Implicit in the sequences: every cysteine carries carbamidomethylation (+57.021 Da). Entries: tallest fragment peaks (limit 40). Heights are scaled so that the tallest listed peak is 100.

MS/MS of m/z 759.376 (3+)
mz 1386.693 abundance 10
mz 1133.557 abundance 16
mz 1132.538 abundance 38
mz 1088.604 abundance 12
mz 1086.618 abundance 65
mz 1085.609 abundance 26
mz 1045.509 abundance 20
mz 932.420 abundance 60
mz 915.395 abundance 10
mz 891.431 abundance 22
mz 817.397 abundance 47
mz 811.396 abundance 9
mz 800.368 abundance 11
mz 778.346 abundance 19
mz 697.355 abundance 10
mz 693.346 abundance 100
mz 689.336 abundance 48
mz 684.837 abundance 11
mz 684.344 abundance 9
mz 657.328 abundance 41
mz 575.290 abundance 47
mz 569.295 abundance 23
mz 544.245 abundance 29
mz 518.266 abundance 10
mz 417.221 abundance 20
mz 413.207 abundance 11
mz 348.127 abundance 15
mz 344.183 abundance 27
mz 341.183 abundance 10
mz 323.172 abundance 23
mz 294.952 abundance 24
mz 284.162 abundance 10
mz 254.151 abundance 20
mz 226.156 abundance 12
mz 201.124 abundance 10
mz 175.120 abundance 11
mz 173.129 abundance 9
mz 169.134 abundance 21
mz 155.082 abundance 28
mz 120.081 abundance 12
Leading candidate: FSPVSEMIPGVSLDQNGTGNAR
P(correct): 99%
Molecular formula: C96H154N28O34S; Bonds covered: 11 of 21; From protein: MAP7 domain-containing protein 2 (MAP7D2, Q96T17); Neutral mass: 2275.106 Da; Stretches of unproven order: F1-S5, E6-M7, P9-G10, S12-L13, G17-T18, G19-A21
Peak identities: imm F (120.081), internal PG (155.082), internal SL-CO (173.129), y1 (175.120), internal SL (201.124), internal PGV (254.151), internal SPV (284.162), internal PGVS (341.183), internal PVSE (413.207), y4 (417.221), b5 (518.266), internal PVSEM (544.245), internal PGVSLD (569.295), y6 (575.290), internal PVSEMI (657.328), y14-H2O++ (684.344), y14-NH3++ (684.837), y7 (689.336), y14++ (693.346), b7 (778.346), y8-NH3 (800.368), y8 (817.397), b8 (891.431), y9-NH3 (915.395), y9 (932.420), b10 (1045.509), y11 (1132.538)

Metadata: The sample was obtained from Homo sapiens. The peptide ions were fragmented by HCD.